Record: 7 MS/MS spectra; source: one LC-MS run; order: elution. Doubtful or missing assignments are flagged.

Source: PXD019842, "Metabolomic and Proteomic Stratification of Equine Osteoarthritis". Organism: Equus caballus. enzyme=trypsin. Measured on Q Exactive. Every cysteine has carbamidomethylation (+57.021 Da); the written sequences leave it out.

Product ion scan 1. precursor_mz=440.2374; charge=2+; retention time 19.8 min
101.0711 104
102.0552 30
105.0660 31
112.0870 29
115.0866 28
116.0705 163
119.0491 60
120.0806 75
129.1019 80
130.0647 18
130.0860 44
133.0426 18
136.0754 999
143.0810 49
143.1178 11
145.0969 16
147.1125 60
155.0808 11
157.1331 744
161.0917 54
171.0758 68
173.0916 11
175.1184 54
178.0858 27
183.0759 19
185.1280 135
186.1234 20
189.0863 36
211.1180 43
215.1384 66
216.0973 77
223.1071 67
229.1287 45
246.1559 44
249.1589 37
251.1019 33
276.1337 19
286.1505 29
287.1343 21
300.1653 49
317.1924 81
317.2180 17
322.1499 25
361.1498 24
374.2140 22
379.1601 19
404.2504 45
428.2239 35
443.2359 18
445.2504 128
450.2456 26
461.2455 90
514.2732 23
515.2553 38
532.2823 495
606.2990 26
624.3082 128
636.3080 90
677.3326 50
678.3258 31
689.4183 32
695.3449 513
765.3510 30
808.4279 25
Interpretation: ALYSQARA
Conf.: very strong, 99%
PTMs: none; Chemical formula: C38H62N12O12; Monoisotopic mass: 878.4610 Da; Backbone bonds with an ion: 6 of 7; Protein match: Inter-alpha-trypsin inhibitor heavy chain 2 (ITIH2, F7DAF6); Position in protein: 140-147; Observed mass: 878.460 Da
Fragment annotation: 246.1559 is y2, 317.1924 is y3, 445.2504 is y4, 532.2823 is y5, 695.3449 is y6, 808.4279 is y7, 185.1280 is b2, 229.1287 is y2-NH3, 300.1653 is y3-NH3, 428.2239 is y4-NH3, 514.2732 is y5-H2O, 515.2553 is y5-NH3, 677.3326 is y6-H2O, 157.1331 is a2, 216.0973 is int. SQ, 223.1071 is int. YS-CO, 251.1019 is int. YS, 287.1343 is int. SQA, 361.1498 is int. YSQ-H2O, 379.1601 is int. YSQ, 443.2359 is int. SQAR, 101.0711 is Imm-Q, 112.0870 is Imm-R-NH3, 136.0754 is Imm-Y

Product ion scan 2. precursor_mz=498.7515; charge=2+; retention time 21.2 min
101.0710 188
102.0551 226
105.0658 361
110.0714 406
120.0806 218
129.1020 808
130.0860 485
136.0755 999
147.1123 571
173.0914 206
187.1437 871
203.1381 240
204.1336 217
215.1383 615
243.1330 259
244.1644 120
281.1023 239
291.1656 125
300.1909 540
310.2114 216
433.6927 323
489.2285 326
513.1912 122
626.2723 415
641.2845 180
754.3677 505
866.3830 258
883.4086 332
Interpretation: LELNVDSGK + a sodium ion in place of a proton (+21.982 Da) (site open)
Conf.: strong, 90%
Protein match: C4a anaphylatoxin (LOC100059239, A0A9L0R7H5); Position in protein: 571-579; Observed mass: 995.488 Da
Fragment annotation: 147.1123 is y1, 204.1336 is y2, 291.1656 is y3, 641.2845 is y6, 754.3677 is y7, 883.4086 is y8, 243.1330 is b2, 129.1020 is y1-H2O, 130.0860 is y1-NH3, 866.3830 is y8-NH3, 433.6927 is y8-NH3++, 215.1383 is a2, 102.0551 is Imm-E

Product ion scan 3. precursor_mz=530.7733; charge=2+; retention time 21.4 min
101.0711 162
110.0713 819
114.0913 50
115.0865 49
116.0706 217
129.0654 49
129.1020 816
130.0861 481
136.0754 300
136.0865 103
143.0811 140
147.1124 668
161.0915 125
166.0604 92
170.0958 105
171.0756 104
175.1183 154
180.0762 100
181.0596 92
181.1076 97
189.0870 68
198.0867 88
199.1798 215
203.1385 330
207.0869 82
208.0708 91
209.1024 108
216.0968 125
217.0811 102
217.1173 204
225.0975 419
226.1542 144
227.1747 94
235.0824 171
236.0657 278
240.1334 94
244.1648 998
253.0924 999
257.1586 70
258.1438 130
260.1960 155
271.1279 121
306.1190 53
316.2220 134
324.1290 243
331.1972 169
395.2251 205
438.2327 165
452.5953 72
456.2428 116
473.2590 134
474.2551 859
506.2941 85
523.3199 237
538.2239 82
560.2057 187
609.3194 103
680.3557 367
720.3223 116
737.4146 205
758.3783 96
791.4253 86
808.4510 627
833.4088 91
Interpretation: DHAVDLIQK, carrying a sodium ion in place of a proton (+21.982 Da) at an undetermined site
Conf.: strong, 90%
Protein match: C4a anaphylatoxin (LOC100059239, A0A9L0R7H5); Position in protein: 1043-1051; Observed mass: 1059.532 Da
Fragment annotation: 147.1124 is y1, 737.4146 is y6, 808.4510 is y7, 473.2590 is y8++, 253.0924 is b2, 324.1290 is b3, 560.2057 is b5, 129.1020 is y1-H2O, 130.0861 is y1-NH3, 257.1586 is y2-H2O, 258.1438 is y2-NH3, 791.4253 is y7-NH3, 235.0824 is b2-H2O, 306.1190 is b3-H2O, 225.0975 is a2, 101.0711 is Imm-Q, 110.0713 is Imm-H

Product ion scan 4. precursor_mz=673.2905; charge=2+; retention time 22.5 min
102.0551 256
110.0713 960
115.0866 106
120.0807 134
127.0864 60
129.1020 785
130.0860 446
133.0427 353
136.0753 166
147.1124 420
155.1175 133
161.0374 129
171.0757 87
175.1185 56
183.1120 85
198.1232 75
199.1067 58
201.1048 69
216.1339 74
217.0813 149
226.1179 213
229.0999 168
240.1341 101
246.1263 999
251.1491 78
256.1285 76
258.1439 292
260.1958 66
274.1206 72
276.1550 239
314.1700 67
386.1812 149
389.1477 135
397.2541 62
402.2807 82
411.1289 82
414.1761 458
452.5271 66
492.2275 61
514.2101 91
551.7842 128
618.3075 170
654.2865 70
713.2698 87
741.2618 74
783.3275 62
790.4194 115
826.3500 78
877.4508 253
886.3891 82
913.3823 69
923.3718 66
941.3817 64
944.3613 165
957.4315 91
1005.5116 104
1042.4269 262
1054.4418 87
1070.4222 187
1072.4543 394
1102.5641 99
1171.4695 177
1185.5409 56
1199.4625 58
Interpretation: no reliable match
Observed mass: 1344.566 Da

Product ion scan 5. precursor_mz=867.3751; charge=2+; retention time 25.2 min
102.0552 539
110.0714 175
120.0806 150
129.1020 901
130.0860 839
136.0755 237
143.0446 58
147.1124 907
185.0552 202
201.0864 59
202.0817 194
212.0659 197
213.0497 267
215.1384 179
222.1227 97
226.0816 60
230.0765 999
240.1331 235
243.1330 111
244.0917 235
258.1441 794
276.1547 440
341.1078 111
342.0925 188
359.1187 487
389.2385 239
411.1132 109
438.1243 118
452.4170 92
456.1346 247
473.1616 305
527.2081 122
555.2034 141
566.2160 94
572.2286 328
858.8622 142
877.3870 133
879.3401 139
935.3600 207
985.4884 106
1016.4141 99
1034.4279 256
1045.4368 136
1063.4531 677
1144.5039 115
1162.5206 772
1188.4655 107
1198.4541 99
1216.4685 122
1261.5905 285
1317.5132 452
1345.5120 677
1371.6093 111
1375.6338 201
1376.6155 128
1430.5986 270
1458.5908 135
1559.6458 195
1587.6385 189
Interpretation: DNENVVGEYSSELEK with a sodium ion in place of a proton (+21.982 Da); the site is not settled
Conf.: strong, 90%
Protein match: Fibrinogen beta chain (FGB, F6PH38); Position in protein: 168-182; Observed mass: 1732.736 Da
Fragment annotation: 147.1124 is y1, 276.1547 is y2, 389.2385 is y3, 1063.4531 is y9, 1162.5206 is y10, 1261.5905 is y11, 1375.6338 is y12, 230.0765 is b2, 359.1187 is b3, 473.1616 is b4, 572.2286 is b5, 879.3401 is b8, 1216.4685 is b11, 1345.5120 is b12, 1458.5908 is b13, 1587.6385 is b14, 129.1020 is y1-H2O, 130.0860 is y1-NH3, 258.1441 is y2-H2O, 1045.4368 is y9-H2O, 1144.5039 is y10-H2O, 212.0659 is b2-H2O, 213.0497 is b2-NH3, 341.1078 is b3-H2O, 342.0925 is b3-NH3, 456.1346 is b4-NH3, 555.2034 is b5-NH3, 1198.4541 is b11-H2O, 202.0817 is a2, 1317.5132 is a12, 1430.5986 is a13, 1559.6458 is a14, 858.8622 is prec-NH3++, 215.1384 is int. EL-CO, 226.0816 is int. NE-H2O, 243.1330 is int. EL, 244.0917 is int. NE, 102.0552 is Imm-E, 136.0755 is Imm-Y

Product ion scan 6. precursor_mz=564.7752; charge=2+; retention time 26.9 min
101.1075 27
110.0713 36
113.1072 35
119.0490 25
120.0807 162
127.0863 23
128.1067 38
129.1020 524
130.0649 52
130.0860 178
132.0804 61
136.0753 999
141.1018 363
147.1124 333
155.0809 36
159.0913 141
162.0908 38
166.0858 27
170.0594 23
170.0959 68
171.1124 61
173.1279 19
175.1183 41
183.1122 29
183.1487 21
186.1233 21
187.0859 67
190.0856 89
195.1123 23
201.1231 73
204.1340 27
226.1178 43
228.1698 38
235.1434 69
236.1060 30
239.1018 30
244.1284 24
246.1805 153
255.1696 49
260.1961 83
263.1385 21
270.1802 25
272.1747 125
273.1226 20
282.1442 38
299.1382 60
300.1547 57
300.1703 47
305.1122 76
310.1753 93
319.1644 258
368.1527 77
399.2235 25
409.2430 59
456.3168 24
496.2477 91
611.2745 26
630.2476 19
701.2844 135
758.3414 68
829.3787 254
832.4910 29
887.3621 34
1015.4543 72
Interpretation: LWAFDAAQGK, carrying a sodium ion in place of a proton (+21.982 Da) at an undetermined site
Conf.: strong, 90%
Observed mass: 1127.536 Da
Fragment annotation: 147.1124 is y1, 204.1340 is y2, 611.2745 is y6, 758.3414 is y7, 829.3787 is y8, 1015.4543 is y9, 300.1703 is b2, 129.1020 is y1-H2O, 130.0860 is y1-NH3, 186.1233 is y2-H2O, 272.1747 is a2, 101.1075 is Imm-K, 120.0807 is Imm-F, 159.0913 is Imm-W

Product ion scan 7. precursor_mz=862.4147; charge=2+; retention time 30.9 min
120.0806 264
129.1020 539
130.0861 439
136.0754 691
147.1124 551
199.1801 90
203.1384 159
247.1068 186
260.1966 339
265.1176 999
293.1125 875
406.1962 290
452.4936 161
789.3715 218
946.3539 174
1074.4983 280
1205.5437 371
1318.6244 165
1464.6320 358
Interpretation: EYLIMGLDGATYDLK and a sodium ion in place of a proton (+21.982 Da), position not fixed by the fragments
Conf.: strong, 90%
Protein match: C4a anaphylatoxin (LOC100059239, A0A9L0R7H5); Position in protein: 1682-1696; Observed mass: 1722.815 Da
Fragment annotation: 147.1124 is y1, 260.1966 is y2, 789.3715 is y7, 1074.4983 is y10, 1205.5437 is y11, 1318.6244 is y12, 293.1125 is b2, 406.1962 is b3, 1464.6320 is b13, 129.1020 is y1-H2O, 130.0861 is y1-NH3, 265.1176 is a2, 136.0754 is Imm-Y